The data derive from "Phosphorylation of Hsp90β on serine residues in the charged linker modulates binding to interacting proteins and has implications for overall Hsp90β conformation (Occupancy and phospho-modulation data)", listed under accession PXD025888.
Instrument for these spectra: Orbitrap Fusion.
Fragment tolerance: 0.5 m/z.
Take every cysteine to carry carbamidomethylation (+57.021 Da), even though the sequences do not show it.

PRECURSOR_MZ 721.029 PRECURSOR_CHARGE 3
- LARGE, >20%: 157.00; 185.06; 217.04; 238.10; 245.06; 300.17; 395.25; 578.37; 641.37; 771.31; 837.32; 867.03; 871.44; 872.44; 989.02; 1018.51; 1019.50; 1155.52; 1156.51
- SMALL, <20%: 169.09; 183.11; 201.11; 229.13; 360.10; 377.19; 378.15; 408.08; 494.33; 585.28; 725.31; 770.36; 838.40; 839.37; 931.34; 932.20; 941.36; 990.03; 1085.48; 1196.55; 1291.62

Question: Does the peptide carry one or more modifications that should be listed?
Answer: Yes, as follows: a heavy SILAC label on K8 and a heavy SILAC label on R17.

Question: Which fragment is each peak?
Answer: 395.25 -> y3+ +PLR[Label:13C(6)15N(4)]; 494.33 -> y4+ +V; 641.37 -> y5+ +F; 770.36 -> y6+ +E; 871.44 -> y7+ +T; 1018.51 -> y8+ +F; 1155.52 -> y9+ +H; 578.37 -> y9++; 1291.62 -> y10+ +K[Label:13C(6)15N(2)]; 867.03 -> y13++ +YYD; 931.34 -> y14++ +E; 300.17 -> b3+ +ALD; 377.19 -> y3-H2O+; 157.00 -> a2+; 185.06 -> y1+ or b2+; 378.15 -> y3-NH3+ or b6++; 989.02 -> y15++ or b16++; 872.44 -> y7+ iso1; 1019.50 -> y8+ iso1; 1156.51 -> y9+ iso1

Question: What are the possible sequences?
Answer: ALDEYYDK[Label:13C(6)15N(2)]HFTEFVPLR[Label:13C(6)15N(4)], 99%

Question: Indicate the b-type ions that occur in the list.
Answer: b3.